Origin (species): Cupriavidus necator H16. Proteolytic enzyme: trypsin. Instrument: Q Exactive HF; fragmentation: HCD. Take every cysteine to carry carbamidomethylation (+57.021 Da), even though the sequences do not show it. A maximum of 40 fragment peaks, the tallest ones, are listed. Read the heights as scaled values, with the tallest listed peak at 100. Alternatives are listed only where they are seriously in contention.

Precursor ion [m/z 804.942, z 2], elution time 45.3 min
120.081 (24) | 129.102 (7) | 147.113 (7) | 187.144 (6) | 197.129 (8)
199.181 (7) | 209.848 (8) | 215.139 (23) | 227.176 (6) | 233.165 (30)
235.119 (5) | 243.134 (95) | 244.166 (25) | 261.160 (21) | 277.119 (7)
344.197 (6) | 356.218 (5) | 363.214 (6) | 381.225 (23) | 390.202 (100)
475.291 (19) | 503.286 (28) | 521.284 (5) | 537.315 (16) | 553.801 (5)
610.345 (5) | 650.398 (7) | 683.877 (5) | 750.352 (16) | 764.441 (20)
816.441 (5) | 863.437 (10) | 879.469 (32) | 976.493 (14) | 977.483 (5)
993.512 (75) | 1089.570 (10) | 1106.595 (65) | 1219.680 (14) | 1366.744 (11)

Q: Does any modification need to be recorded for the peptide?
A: Yes. The peptide carries the following: deamidation on N7.

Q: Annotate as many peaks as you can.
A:
147.113,y1
244.166,y2
381.225,y3
537.315,y5
650.398,y6
764.441,y7
879.469,y8
993.512,y9
1106.595,y10
553.801,y10++
1219.680,y11
610.345,y11++
1366.744,y12
683.877,y12++
243.134,b2
390.202,b3
503.286,b4
129.102,y1-H2O
363.214,y3-H2O
976.493,y9-NH3
1089.570,y10-NH3
215.139,a2
475.291,a4
199.181,int(II-CO)
227.176,int(II)
233.165,int(FI-CO)
235.119,int(HP)
261.160,int(FI)
277.119,int(EF)
120.081,imm(F)

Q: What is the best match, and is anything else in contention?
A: LEFIINN[Deamidated]NIGVHPK
Confidence: 95%
Other candidates: -

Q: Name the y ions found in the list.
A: y1, y2, y3, y5, y6, y7, y8, y9, y10, y11 and y12.

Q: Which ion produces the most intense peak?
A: That peak, m/z 390.202, is b3: the first 3 residues (LEF), charge 1+.